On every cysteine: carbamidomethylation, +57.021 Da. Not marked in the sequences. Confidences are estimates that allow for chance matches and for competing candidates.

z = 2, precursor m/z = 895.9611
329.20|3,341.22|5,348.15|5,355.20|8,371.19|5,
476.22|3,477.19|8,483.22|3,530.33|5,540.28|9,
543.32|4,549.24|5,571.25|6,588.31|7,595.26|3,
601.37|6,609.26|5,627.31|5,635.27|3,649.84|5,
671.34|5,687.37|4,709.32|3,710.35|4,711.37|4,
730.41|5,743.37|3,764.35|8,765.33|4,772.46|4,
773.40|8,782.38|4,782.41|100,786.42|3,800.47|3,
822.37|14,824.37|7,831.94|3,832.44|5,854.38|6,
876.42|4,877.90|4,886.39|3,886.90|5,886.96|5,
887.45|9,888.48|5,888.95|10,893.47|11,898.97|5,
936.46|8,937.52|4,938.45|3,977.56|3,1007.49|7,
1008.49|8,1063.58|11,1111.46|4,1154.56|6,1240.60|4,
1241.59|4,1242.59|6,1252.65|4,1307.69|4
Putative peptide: AGVPSGASTGIYEALELR
Match probability: 0.90
Next best: none
Mods: none
Formula: C78H127N21O27
Calculated monoisotopic mass: 1789.9210 Da
Bond coverage: 9 of 17
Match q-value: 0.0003
Measured neutral mass: 1789.908 Da
Stretches of unproven order: A1-G2, P4-A7, G10-I11, L15-R18
Peak annotations:
329.20|3 = unknown,341.22|5 = unknown,348.15|5 = unknown,355.20|8 = unknown,371.19|5 = unknown,
476.22|3 = unknown,477.19|8 = unknown,483.22|3 = unknown,530.33|5 = y4,540.28|9 = b7,
543.32|4 = unknown,549.24|5 = unknown,571.25|6 = unknown,588.31|7 = unknown,595.26|3 = unknown,
601.37|6 = y5,609.26|5 = unknown,627.31|5 = b8,635.27|3 = unknown,649.84|5 = unknown,
671.34|5 = unknown,687.37|4 = unknown,709.32|3 = unknown,710.35|4 = b9-18,711.37|4 = unknown,
730.41|5 = y6,743.37|3 = unknown,764.35|8 = unknown,765.33|4 = unknown,772.46|4 = unknown,
773.40|8 = y15-18^2+,782.38|4 = unknown,782.41|100 = y15^2+,786.42|3 = unknown,800.47|3 = unknown,
822.37|14 = unknown,824.37|7 = unknown,831.94|3 = y16^2+,832.44|5 = y16^2+ isotope,854.38|6 = unknown,
876.42|4 = unknown,877.90|4 = unknown,886.39|3 = unknown,886.90|5 = unknown,886.96|5 = precursor-18^2+,
887.45|9 = precursor-17^2+,888.48|5 = unknown,888.95|10 = unknown,893.47|11 = y7,898.97|5 = unknown,
936.46|8 = unknown,937.52|4 = unknown,938.45|3 = unknown,977.56|3 = unknown,1007.49|7 = unknown,
1008.49|8 = unknown,1063.58|11 = y9,1111.46|4 = unknown,1154.56|6 = unknown,1240.60|4 = unknown,
1241.59|4 = unknown,1242.59|6 = unknown,1252.65|4 = unknown,1307.69|4 = unknown
Likely interfering peptide: AFEEASFALNVDEMSK, charge 2, m/z 894.41; its peaks: b3 348.15, y5 609.26, b6 635.27, y7 822.37, y11 1240.60

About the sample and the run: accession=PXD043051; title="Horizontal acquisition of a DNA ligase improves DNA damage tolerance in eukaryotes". Organism of origin: Adineta vaga. Digestion was done with trypsin. Instrument used: timsTOF Pro.